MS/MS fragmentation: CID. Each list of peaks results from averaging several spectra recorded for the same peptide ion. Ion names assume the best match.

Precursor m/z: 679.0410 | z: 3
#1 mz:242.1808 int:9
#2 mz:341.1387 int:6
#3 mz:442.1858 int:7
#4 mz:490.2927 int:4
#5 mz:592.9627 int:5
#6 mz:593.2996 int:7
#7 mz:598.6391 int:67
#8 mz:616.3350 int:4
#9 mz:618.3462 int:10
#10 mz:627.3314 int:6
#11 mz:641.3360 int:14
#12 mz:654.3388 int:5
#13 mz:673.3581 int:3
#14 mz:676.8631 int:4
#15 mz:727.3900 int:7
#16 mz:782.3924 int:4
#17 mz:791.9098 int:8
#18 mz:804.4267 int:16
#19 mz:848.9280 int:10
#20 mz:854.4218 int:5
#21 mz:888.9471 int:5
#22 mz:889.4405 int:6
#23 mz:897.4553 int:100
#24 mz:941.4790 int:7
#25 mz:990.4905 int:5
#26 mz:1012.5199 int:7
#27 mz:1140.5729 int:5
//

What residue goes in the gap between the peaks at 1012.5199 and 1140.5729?
The peaks are 128.0530 apart, matching glutamine (Q) with residue mass 128.0586.

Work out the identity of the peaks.
490.2927 → y4
618.3462 → y5
804.4267 → y6
941.4790 → y7
1012.5199 → y8
1140.5729 → y9
627.3314 → y10^2
676.8631 → y11^2
727.3900 → y12^2
791.9098 → y13^2
848.9280 → y14^2
897.4553 → y15^2
598.6391 → y15^3
641.3360 → y16^3
242.1808 → b2
616.3350 → b11^2
888.9471 → y15-NH3^2
673.3581 → p-NH3^3
341.1387 → PNE internal
442.1858 → PNET internal
654.3388 → PNETVL internal
889.4405 → y15-NH3^2 iso1

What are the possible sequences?
* LKPNETVLQAHWQTTLR	99%